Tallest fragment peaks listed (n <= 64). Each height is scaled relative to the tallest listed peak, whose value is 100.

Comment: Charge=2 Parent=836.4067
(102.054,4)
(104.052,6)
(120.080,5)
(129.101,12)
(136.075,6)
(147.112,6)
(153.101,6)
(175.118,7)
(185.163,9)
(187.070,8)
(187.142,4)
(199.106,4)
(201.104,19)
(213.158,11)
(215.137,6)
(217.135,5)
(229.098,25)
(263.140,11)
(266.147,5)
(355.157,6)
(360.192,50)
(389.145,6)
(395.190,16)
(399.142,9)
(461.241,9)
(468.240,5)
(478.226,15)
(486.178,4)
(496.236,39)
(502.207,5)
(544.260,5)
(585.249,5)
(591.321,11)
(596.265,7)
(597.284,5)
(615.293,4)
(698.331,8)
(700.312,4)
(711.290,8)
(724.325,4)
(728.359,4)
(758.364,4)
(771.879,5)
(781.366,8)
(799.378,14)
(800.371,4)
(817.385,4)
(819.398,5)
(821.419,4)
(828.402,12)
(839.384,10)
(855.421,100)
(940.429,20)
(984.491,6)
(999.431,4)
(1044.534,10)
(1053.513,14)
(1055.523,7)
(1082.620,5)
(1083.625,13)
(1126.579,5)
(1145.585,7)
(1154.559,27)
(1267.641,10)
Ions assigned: y2 +ML at 263.14, y3 +P at 360.19, y4 +T at 461.24, y7 +PAE at 758.36, y8 +P at 855.42, b2 +IV at 213.16, b5 +ESD at 544.26, b6 +A at 615.29, b8 +TT at 817.39, b6-H2O at 597.28, b7-H2O at 698.33, b8-H2O at 799.38, a2 at 185.16, internal PPA at 266.15, internal PPAE at 395.19, internal PPAET at 496.24, immonium E at 102.05, immonium M at 104.05
Rank 1: IVESDATTPPAETPML, probability 0.99
Modified residues: none
Calculated mass: 1670.8073 Da
Mass error: -5.1 ppm
Share of listed intensity explained: 44%
Bond coverage: 8 of 15
Taxon: Vibrio cholerae
Order not shown by the fragments: I1-V2, E3-D5, P10-E12, M15-L16

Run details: This one is from Vibrio cholerae O1 biovar El Tor str. N16961. Experimental condition: material: cell lysate immunoprecipitate; genotype: wild type with SPA-tagged vcdP over-expression plasmid; treatment: anti-FLAG pull-down; medium: LB; time: mid-log phase. Digestion of the proteins employed trypsin. Setup: Q Exactive Plus, HCD.